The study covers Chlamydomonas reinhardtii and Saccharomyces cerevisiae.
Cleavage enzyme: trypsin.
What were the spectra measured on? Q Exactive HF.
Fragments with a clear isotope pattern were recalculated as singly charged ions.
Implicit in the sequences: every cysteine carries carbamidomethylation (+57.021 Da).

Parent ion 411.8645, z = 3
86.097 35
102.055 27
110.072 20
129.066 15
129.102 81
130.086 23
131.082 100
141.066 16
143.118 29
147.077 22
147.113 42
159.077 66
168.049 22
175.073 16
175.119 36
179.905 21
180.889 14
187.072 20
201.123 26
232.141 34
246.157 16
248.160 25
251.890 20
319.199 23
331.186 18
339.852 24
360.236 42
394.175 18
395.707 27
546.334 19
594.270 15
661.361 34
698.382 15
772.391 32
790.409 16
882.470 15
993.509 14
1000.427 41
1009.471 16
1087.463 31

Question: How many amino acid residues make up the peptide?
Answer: Its length is 11 residues.

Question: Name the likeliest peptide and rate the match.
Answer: TGETM[Oxidation]EHIATK
Confidence in the match: secure, 99%

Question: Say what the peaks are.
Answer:
147.113: y1
248.160: y2
319.199: y3
698.382: y6
159.077: b2
1087.463: b10
129.102: y1-18
130.086: y1-17
882.470: y8-64
141.066: b2-18
131.082: a2
86.097: Imm-L/I
102.055: Imm-E
110.072: Imm-H

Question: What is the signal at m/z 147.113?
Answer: m/z 147.113: y1, the last residue (K), charge 1+.